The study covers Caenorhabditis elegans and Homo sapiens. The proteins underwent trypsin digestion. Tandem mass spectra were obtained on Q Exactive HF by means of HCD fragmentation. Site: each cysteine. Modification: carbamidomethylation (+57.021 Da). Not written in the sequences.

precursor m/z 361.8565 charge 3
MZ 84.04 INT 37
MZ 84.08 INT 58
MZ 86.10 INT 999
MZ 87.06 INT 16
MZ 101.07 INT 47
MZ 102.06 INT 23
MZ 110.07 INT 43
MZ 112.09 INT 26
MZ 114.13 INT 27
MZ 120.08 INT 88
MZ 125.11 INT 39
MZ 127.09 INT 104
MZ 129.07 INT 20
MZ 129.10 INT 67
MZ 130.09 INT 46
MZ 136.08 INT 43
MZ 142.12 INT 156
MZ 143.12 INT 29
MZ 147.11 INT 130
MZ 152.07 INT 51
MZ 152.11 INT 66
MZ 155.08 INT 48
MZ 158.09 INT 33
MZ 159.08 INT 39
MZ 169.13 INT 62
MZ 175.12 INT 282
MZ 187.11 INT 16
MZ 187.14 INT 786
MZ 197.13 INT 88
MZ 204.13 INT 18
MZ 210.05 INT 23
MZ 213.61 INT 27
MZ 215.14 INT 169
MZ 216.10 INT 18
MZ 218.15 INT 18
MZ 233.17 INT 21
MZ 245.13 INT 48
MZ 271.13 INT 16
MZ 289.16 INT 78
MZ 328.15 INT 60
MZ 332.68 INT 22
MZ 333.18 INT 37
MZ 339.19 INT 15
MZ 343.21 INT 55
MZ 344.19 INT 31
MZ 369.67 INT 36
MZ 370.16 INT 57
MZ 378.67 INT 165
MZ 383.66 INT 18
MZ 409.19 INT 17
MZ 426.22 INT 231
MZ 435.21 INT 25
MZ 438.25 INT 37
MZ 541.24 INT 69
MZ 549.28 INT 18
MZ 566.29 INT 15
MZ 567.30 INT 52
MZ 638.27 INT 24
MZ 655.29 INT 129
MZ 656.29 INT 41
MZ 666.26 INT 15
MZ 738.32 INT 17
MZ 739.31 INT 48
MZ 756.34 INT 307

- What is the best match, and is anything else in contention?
  LTITNDHNR
ID confidence: 0.99

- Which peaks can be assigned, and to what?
  y1 (175.12), y2 (289.16), y3 (426.22), y3 2+ (213.61), y4 (541.24), y4 2+ (271.13), y5 (655.29), y5 2+ (328.15), y6 (756.34), y6 2+ (378.67), y7 2+ (435.21), b2 (215.14), y1-NH3 (158.09), y3-NH3 (409.19), y5-NH3 (638.27), y6-H2O (738.32), y6-NH3 (739.31), y6-H2O 2+ (369.67), y6-NH3 2+ (370.16), b2-H2O (197.13), a2 (187.14), int TN (216.10), imm L/I (86.10), imm N (87.06), imm H (110.07), imm R-NH3 (112.09)